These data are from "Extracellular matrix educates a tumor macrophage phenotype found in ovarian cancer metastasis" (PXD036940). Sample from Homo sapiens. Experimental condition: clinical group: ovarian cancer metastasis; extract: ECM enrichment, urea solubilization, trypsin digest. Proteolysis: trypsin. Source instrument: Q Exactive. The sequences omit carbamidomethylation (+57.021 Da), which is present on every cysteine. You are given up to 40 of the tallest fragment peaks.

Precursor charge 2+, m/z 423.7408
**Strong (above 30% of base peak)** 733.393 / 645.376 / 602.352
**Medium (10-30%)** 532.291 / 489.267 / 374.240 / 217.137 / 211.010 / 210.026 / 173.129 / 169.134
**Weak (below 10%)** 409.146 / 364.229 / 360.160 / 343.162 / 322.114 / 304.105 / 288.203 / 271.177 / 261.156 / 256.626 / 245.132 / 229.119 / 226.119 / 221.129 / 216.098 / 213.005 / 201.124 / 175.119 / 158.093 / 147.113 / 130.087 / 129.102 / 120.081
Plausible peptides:
* LMLDLNK	near certain, 99%
Mods: none; Formula: C37H67N9O11S; Theoretical neutral mass: 845.4681 Da; Intensity explained: 42%; Bond coverage: 6 of 6; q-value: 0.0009; Protein match: Trifunctional enzyme subunit beta, mitochondrial (HADHB, P55084); Species: Homo sapiens; Precursor neutral mass: 845.467 Da; Residues whose order the peaks leave open: none
Fragment ions: 129.10 = y1-18 | 130.09 = y1-17 | 147.11 = y1 | 217.14 = a2 | 245.13 = b2 | 261.16 = y2 | 343.16 = int DLN | 360.16 = int MLD | 374.24 = y3 | 489.27 = y4 | 602.35 = y5 | 733.39 = y6